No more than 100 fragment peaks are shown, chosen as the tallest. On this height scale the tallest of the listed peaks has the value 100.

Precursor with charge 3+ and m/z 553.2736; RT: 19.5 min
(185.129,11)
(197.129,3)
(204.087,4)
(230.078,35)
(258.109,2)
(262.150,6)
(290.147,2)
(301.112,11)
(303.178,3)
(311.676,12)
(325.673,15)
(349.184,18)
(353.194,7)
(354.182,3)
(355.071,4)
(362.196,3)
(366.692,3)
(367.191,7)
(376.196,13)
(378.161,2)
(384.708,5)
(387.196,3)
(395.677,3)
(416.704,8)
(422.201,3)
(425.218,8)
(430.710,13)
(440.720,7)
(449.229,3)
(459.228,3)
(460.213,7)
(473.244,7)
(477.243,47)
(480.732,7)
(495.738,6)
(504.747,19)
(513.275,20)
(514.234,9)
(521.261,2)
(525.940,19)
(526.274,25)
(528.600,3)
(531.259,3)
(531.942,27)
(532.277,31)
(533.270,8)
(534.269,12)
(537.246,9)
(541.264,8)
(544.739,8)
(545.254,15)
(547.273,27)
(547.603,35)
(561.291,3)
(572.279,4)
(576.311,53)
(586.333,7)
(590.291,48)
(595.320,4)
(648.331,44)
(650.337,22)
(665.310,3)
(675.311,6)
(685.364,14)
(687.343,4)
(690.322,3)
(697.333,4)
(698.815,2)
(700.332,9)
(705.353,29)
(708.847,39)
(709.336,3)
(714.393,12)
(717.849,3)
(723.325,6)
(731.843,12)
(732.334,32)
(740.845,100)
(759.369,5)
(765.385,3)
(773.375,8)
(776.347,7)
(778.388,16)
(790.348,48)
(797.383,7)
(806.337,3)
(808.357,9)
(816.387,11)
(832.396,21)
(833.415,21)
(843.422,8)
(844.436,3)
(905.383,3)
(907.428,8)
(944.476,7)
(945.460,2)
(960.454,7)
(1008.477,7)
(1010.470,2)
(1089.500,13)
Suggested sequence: REVAGHTEQLQM[+15.9949]SR (95%)
Modified residues: oxidation on M12; Molecular formula: C66H112N24O24S; Mass error: -0.7 ppm; Intensity explained: 25%; Bond coverage: 7 of 13; Protein: Keratin, type I cytoskeletal 19 (KRT19, P08727); Taxon: Homo sapiens; Neutral mass: 1656.799 Da; Specificity: one end was not made by the enzyme; Residues the ladder does not order: R1-G5, Q11-M12, S13-R14
Annotation: 262.150 -> y2, 537.246 -> y4, 778.388 -> y6, 907.428 -> y7, 513.275 -> b5, 650.337 -> b6, 325.673 -> b6++, 376.196 -> b7++, 440.720 -> b8++, 1008.477 -> b9, 504.747 -> b9++, 561.291 -> b10++, 473.244 -> y4-CH4SO, 586.333 -> y5-CH4SO, 714.393 -> y6-CH4SO, 944.476 -> y8-CH4SO, 367.191 -> b7-H2O++, 495.738 -> b9-H2O++, 690.322 -> b12-NH3++, 531.942 -> p-CH4SO+++, 547.273 -> p-H2O+++, 547.603 -> p-NH3+++, 532.277 -> p-CH4SO+++ isotope

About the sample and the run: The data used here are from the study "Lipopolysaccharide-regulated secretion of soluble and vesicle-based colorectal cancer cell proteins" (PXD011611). The origin of the sample is Homo sapiens. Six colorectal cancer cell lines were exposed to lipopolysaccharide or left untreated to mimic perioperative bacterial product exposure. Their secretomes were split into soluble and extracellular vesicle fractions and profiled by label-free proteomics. The sample: health: colorectal cancer. The digesting enzyme was trypsin. Fragmentation by HCD; spectra measured on Q Exactive.